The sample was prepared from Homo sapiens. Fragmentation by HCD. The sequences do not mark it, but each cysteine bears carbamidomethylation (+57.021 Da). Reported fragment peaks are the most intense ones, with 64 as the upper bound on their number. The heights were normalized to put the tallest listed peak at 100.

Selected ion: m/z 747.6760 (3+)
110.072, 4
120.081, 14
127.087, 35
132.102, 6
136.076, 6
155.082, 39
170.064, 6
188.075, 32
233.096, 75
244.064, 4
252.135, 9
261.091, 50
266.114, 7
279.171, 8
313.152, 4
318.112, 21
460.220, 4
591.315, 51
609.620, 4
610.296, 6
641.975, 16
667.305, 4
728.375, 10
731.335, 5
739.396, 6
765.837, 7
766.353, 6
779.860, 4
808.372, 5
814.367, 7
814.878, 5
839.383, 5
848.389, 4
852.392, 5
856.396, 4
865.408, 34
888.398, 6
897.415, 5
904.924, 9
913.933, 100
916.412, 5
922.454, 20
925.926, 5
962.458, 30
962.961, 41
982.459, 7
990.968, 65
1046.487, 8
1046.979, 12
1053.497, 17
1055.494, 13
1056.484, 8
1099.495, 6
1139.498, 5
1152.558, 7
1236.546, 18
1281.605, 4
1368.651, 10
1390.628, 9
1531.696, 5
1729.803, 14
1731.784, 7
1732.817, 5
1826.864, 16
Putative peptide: MEGPPPTYSEVMGHHPGASFL
Confidence in the match: 0.99
Mods: none
Molecular formula: C100H145N25O30S2
Error: +1.4 ppm
Share of listed intensity explained: 78%
Cleavages seen: 15 of 20
Species: Homo sapiens
Neutral mass: 2240.006 Da
What each peak is: {"110.07": "imm H", "120.08": "imm F", "127.09": "GP-CO internal", "132.10": "y1", "136.08": "imm Y", "155.08": "GP internal", "233.10": "a2", "252.14": "GPP internal", "261.09": "b2", "279.17": "y2", "313.15": "PGAS internal", "318.11": "b3", "460.22": "PGASF internal", "591.32": "y6", "641.98": "y18+++", "728.38": "y7", "766.35": "y14++", "856.40": "y16-H2O++", "865.41": "y16++", "904.92": "y17-H2O++", "913.93": "y17++", "922.45": "y9", "962.46": "y18++", "962.96": "y18++ isotope", "990.97": "y19++", "1046.49": "y20-H2O++", "1053.50": "y10", "1055.49": "y20++", "1152.56": "y11", "1281.61": "y12", "1368.65": "y13", "1531.70": "y14", "1729.80": "y16", "1826.86": "y17"}